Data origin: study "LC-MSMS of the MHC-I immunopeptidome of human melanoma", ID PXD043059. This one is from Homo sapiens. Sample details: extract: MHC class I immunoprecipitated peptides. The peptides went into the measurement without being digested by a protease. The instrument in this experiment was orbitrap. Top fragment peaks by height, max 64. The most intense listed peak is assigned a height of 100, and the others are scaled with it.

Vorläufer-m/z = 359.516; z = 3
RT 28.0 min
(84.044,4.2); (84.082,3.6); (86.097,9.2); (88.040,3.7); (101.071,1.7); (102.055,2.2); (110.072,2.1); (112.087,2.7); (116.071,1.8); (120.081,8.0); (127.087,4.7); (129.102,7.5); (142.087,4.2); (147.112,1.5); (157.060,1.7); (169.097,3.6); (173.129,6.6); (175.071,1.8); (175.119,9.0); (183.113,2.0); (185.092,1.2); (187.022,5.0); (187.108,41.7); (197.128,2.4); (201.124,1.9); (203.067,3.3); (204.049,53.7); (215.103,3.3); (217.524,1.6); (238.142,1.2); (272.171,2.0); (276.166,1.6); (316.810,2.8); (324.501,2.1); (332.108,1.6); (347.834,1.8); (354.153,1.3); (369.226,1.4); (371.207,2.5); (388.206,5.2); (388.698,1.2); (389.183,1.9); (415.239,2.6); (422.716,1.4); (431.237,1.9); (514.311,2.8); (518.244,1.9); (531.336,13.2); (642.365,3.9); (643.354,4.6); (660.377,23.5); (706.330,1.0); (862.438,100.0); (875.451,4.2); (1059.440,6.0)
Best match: DVSDEVRTR [99%]
Share of listed intensity explained: 60% | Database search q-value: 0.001 | From protein: Talin-2 (TLN2, Q9Y4G6) | Order not shown by the fragments: D1-V2, V6-R7
Annotation: [(84.04, "immonium E-H2O"), (88.04, "a1"), (102.06, "immonium E"), (112.09, "immonium R-NH3"), (175.07, "internal-SD-CO"), (175.12, "y1"), (187.11, "a2"), (203.07, "internal-SD"), (215.10, "b2"), (276.17, "y2"), (332.11, "internal-SDE"), (388.21, "y6++"), (415.24, "y3-NH3"), (422.72, "y7-H2O++"), (514.31, "y4-NH3"), (531.34, "y4"), (642.37, "y5-H2O"), (643.35, "y5-NH3"), (660.38, "y5"), (862.44, "y7")]